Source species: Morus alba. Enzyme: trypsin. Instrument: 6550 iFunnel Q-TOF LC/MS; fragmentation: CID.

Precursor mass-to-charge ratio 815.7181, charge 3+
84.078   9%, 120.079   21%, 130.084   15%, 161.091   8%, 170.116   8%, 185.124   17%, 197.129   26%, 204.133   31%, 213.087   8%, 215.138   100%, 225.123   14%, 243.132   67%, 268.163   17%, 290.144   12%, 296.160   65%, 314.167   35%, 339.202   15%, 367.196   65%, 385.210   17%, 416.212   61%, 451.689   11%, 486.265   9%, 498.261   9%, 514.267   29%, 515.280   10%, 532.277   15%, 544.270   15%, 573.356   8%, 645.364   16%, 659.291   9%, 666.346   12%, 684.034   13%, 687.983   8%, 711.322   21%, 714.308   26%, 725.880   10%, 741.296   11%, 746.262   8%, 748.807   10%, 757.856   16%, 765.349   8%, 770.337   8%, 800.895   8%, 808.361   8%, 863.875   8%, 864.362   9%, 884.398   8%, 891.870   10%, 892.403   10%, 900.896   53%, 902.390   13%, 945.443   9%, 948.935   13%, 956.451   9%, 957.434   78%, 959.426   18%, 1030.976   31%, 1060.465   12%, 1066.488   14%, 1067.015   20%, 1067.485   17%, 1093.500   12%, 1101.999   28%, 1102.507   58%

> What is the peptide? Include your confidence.
EIAAFLGQTSHETTGGWDGAPDGK
Confidence: very high

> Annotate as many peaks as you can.
204.133 = y(2); 416.212 = y(4); 544.270 = y(6); 659.291 = y(7); 902.390 = y(9); 959.426 = y(10); 1060.465 = y(11); 714.308 = y(14)^2; 808.361 = y(16)^2; 900.896 = y(18)^2; 957.434 = y(19)^2; 1030.976 = y(20)^2; 1066.488 = y(21)^2; 711.322 = y(21)^3; 1101.999 = y(22)^2; 243.132 = b(2); 314.167 = b(3); 385.210 = b(4); 532.277 = b(5); 645.364 = b(6); 800.895 = b(16)^2; 130.084 = y(1)-17; 884.398 = y(9)-18; 863.875 = y(17)-17^2; 948.935 = y(19)-17^2; 1093.500 = y(22)-17^2; 225.123 = b(2)-18; 296.160 = b(3)-18; 367.196 = b(4)-18; 514.267 = b(5)-18; 215.138 = a(2); 213.087 = internal PD; 120.079 = immonium F; 1102.507 = y(22)^2 iso1